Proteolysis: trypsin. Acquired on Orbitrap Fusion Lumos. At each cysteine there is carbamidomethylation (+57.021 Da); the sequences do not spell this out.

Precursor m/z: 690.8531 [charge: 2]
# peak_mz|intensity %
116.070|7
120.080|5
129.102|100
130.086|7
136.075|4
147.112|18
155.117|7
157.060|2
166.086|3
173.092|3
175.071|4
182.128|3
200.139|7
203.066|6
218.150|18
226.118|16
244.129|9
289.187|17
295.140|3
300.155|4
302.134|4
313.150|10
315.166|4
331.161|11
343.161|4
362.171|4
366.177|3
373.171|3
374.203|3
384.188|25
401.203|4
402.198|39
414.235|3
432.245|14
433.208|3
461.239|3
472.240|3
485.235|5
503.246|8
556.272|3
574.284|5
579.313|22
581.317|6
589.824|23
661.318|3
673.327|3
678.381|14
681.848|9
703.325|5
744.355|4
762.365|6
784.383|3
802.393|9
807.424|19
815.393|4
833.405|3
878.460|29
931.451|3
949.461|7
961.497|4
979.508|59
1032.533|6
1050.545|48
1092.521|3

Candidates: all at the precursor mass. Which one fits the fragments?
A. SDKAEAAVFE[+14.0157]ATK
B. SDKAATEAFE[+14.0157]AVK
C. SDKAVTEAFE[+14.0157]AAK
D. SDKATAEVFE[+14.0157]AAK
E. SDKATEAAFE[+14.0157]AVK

The answer is D, SDKATAEVFE[+14.0157]AAK. Count the b and y ions that match: 8 for A, 11 for B, 15 for C, 20 for D and 11 for E.

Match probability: 90%
Annotated peaks:
ion	m/z
Imm-F	120.080
y(1)-H2O+	129.102
y(1)-NH3+	130.086
y(1)+	147.112
int AT	173.092
a(2)+	175.071
y(2)-H2O+	200.139
b(2)+	203.066
y(2)+	218.150
int DK	244.129
y(3)+	289.187
int AEV	300.155
int TAE	302.134
b(3)-H2O+	313.150
int DKA	315.166
b(3)+	331.161
b(7)-H2O++	343.161
int FE[+14.0157]A	362.171
int ATAE	373.171
a(4)+	374.203
b(4)-H2O+	384.188
int TAEV	401.203
b(4)+	402.198
y(4)-H2O+	414.235
y(4)+	432.245
int FE[+14.0157]AA	433.208
int VFE[+14.0157]A	461.239
b(5)-H2O+	485.235
b(5)+	503.246
b(6)-H2O+	556.272
b(6)+	574.284
y(5)+	579.313
y(11)-NH3++	581.317
y(11)++	589.824
y(6)+	678.381
precursor-H2O++	681.848
b(7)+	703.325
b(8)-H2O+	784.383
b(8)+	802.393
y(7)+	807.424
y(8)+	878.460
b(9)-H2O+	931.451
b(9)+	949.461
y(9)-H2O+	961.497
y(9)+	979.508
y(10)-H2O+	1032.533
y(10)+	1050.545
b(10)+	1092.521